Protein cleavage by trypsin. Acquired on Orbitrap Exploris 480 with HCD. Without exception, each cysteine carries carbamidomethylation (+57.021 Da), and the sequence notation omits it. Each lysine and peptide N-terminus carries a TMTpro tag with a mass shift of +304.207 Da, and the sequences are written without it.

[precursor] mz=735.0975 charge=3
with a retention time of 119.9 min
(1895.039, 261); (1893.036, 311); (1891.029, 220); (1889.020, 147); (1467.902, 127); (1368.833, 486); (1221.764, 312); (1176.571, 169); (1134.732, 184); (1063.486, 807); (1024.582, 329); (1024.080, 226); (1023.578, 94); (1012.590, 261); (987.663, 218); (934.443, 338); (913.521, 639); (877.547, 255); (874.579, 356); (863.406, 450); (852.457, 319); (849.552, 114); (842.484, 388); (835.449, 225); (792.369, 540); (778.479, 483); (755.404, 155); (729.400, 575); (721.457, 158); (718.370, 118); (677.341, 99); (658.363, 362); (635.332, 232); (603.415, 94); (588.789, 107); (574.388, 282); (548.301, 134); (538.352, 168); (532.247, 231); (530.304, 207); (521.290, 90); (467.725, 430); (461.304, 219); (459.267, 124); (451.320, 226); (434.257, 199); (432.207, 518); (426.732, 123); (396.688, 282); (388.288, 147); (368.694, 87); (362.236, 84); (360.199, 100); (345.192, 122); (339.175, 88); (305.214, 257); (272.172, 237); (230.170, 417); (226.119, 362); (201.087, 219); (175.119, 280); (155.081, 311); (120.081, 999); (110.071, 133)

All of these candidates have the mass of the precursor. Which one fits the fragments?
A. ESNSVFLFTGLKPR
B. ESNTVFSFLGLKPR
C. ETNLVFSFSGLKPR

Candidate B, ESNTVFSFLGLKPR. The b and y ion matches total 6 for A, 12 for B and 4 for C.

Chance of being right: 0.99
Marked peaks: immonium F 120.081 | y1 175.119 | y2 272.172 | whole tag 305.214 | b1 434.257 | b2 521.290 | internal GLK 603.415 | b3 635.332 | b4-H2O 718.370 | b5 835.449 | y5 874.579 | y6 987.663 | y7 1134.732 | y8 1221.764 | y9 1368.833 | y10 1467.902
Probably mixed in: GVLFGVPGAFTPGCSK (3+), giving y1 451.320 | b2 461.304 | y2 538.352 | b3 574.388 | b4 721.457 | y4 755.404 | b5 778.479 | y5 852.457 | b6 877.547